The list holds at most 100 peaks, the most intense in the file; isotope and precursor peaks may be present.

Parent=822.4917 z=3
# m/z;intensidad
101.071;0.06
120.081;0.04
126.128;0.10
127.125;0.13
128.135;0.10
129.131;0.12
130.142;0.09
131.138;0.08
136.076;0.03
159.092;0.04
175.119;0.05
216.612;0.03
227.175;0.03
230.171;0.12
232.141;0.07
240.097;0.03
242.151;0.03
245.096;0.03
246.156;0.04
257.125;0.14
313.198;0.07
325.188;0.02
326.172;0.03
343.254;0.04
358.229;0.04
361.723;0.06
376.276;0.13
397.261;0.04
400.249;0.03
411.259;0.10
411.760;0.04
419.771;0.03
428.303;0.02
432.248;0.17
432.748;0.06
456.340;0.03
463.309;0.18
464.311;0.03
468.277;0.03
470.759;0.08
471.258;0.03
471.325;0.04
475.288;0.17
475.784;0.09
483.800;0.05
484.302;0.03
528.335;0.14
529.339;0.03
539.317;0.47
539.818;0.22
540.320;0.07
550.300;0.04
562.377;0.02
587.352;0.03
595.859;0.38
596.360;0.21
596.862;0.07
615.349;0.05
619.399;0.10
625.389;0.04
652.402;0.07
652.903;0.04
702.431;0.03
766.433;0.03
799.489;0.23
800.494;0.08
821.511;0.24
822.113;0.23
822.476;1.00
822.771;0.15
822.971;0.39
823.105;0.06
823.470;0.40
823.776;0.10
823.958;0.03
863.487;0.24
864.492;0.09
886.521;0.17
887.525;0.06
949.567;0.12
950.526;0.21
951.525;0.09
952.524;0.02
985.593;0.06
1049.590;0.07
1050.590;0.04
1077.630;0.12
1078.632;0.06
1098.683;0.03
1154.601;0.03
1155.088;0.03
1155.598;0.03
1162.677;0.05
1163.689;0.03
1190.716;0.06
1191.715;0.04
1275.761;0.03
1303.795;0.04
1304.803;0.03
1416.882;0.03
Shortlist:
  [+229.1629]-QLGPPVQQIILVSPM[+15.9949]GVSK[+229.1629] (99%)
Molecular formula: C106[13C]8H195N25[15N]2O30S
Monoisotopic mass: 2464.4493 Da
Precursor mass error: +1.6 ppm
Share of listed intensity explained: 40%
Bond coverage: 15 of 18
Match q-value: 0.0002
Protein's organism: Rattus norvegicus
Measured neutral mass: 2464.453 Da
Peak annotations: {"101.071": "immonium Q", "126.128": "reporter ion", "127.125": "reporter ion", "128.135": "reporter ion", "129.131": "reporter ion", "130.142": "reporter ion", "131.138": "reporter ion", "230.171": "whole tag", "325.188": "PVQ internal", "358.229": "b1", "376.276": "y1", "400.249": "y6-CH4SO++", "432.248": "y6++", "432.748": "y6++ isotope", "463.309": "y2", "464.311": "y2 isotope", "528.335": "b3", "529.339": "b3 isotope", "550.300": "PPVQQ internal", "562.377": "y3", "619.399": "y4", "625.389": "b4", "702.431": "y5-CH4SO", "766.433": "y5", "799.489": "y6-CH4SO", "800.494": "y6-CH4SO isotope", "863.487": "y6", "864.492": "y6 isotope", "886.521": "y7-CH4SO", "887.525": "y7-CH4SO isotope", "949.567": "b7", "950.526": "y7", "951.525": "y7 isotope", "952.524": "y7 2nd isotope", "985.593": "y8-CH4SO", "1049.590": "y8", "1050.590": "y8 isotope", "1077.630": "b8", "1078.632": "b8 isotope", "1162.677": "y9", "1163.689": "y9 isotope", "1190.716": "b9", "1191.715": "b9 isotope", "1275.761": "y10", "1303.795": "b10", "1304.803": "b10 isotope", "1416.882": "b11"}

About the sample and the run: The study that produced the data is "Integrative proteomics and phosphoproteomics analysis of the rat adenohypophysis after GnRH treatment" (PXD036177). Source organism: Rattus norvegicus. Sample conditions: material: adenohypophysis; multiplexed conditions: negative control and GnRH (gonadorelin) treated. Enzymatic digestion was performed using trypsin. Instrument and fragmentation method: Q Exactive HF, HCD.